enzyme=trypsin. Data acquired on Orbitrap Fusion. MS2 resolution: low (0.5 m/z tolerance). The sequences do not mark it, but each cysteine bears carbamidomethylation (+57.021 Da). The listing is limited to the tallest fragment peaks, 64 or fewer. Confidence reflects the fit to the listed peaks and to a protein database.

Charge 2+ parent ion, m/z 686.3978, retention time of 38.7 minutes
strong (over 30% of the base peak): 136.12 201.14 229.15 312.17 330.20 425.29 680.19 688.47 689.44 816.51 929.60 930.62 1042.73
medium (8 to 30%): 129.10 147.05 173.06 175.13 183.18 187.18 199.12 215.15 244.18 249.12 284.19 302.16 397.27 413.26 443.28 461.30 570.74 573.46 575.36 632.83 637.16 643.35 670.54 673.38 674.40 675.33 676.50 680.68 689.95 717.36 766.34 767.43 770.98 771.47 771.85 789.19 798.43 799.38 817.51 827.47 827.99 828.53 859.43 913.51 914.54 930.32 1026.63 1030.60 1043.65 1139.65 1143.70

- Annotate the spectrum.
  - 129.10: y1-18
- 147.05: y1
- 201.14: a2
- 229.15: b2
- 302.16: a3
- 312.17: b3-18
- 330.20: b3
- 425.29: b4-18
- 443.28: b4
- 461.30: y4
- 688.47: y6
- 798.43: b7
- 816.51: y7
- 817.51: y7 M+1
- 929.60: y8
- 1042.73: y9
- 1043.65: y9 M+1
- 1143.70: y10

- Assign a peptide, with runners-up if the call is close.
  DLTIIQNLNSIK
Match confidence: 99%

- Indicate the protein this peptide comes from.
  dihydropteroate synthase (Nmar_1570, A9A5Y8), residues 205 to 216.

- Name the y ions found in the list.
  y1, y4, y6, y7, y8, y9 and y10.

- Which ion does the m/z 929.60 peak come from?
  That's y8 at m/z 929.60, in other words the last 8 residues (IQNLNSIK), charge 1+.

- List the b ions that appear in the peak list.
  b2, b3, b4 and b7.